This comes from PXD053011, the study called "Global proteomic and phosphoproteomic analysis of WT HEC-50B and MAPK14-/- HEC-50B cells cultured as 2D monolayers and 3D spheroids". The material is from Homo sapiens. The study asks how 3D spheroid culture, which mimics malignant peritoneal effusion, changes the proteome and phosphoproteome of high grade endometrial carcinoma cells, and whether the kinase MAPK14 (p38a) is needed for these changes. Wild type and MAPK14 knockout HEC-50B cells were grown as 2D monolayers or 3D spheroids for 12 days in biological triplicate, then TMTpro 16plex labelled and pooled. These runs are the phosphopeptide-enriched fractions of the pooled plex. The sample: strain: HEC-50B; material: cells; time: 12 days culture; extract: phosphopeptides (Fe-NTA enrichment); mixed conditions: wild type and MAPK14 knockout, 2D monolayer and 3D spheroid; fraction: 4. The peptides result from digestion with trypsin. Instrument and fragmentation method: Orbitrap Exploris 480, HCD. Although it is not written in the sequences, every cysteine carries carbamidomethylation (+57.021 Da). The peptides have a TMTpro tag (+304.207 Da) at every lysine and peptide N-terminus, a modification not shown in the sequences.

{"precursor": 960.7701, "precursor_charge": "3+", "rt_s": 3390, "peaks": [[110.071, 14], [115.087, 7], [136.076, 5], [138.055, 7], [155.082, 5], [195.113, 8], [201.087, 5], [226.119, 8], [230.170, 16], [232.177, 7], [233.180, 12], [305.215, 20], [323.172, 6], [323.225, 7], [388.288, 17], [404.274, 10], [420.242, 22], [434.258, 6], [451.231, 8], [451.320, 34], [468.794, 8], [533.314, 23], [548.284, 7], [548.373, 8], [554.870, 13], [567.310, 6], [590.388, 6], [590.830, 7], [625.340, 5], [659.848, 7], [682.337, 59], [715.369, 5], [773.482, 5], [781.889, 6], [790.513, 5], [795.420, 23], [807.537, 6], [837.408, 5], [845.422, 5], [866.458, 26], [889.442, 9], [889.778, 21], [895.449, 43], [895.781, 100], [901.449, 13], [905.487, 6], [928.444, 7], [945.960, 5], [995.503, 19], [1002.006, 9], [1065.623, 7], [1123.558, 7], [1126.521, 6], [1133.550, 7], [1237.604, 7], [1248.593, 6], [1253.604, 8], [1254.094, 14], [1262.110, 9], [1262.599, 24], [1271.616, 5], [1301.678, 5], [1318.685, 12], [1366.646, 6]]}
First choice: DFDIAEQNES[Phospho]S[Phospho]DEESLRK 0.99
Formula: C102[13C]14H186N26[15N]4O50P2; Theoretical neutral mass: 2879.2760 Da; Bonds covered: 14 of 17; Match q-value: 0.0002; Taxon: Homo sapiens; Observed mass: 2879.288 Da
Fragment ions:
305.215 cleaved tag
404.274 y4^2
420.242 b1
451.320 y1
468.794 y5^2
533.314 y6^2
567.310 b2
590.830 y7^2
625.340 y8-H3PO4^2
682.337 b3
790.513 y4-NH3
795.420 b4
807.537 y4
866.458 b5
995.503 b6
1065.623 y6
1123.558 b7
1237.604 b8
1366.646 b9